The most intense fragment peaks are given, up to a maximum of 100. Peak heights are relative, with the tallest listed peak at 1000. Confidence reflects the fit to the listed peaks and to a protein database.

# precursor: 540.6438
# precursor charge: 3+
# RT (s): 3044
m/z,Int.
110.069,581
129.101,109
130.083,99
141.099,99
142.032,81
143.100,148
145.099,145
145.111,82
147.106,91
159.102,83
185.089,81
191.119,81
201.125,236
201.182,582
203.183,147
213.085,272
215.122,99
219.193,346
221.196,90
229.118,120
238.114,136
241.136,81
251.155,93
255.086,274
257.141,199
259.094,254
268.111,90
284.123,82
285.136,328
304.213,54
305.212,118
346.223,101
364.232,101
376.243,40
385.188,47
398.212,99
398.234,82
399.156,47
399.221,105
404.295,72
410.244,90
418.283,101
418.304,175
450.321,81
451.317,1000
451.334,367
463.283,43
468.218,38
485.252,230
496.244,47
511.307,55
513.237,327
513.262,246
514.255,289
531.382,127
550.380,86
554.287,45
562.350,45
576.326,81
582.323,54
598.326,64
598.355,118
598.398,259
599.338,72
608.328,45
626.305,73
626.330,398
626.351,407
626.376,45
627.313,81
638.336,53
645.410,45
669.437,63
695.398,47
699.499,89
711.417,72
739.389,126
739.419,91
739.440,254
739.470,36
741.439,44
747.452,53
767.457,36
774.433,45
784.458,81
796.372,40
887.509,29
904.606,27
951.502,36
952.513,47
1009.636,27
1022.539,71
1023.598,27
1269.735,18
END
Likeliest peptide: DLFHLLPDAFK[iTRAQ8plex]
How sure: secure
Mass error: +4.3 ppm | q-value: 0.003 | Observed mass: 1618.910 Da
Marked peaks: y1 at 451.317 | immonium H at 110.069 | b5 at 626.330 | b4 at 513.237 | y2 at 598.398 | a2 at 201.125 | a4 at 485.252 | b2 at 229.118 | intact tag at 305.212 | b6 at 739.419 | y4 at 784.458 | b9 at 1022.539 | y3 at 669.437 | int LFHL at 511.307 | b5-H2O at 608.328 | b8 at 951.502

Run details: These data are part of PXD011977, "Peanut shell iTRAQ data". The origin of the sample is Arachis hypogaea. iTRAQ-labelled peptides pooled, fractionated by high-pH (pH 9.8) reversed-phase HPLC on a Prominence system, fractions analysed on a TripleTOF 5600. The sample: run type: fraction series; material: shell; extract: high-pH reversed-phase peptide fraction; itraq channels: mixed treatment conditions. Cleavage enzyme: trypsin. For these measurements the instrument was TripleTOF 5600.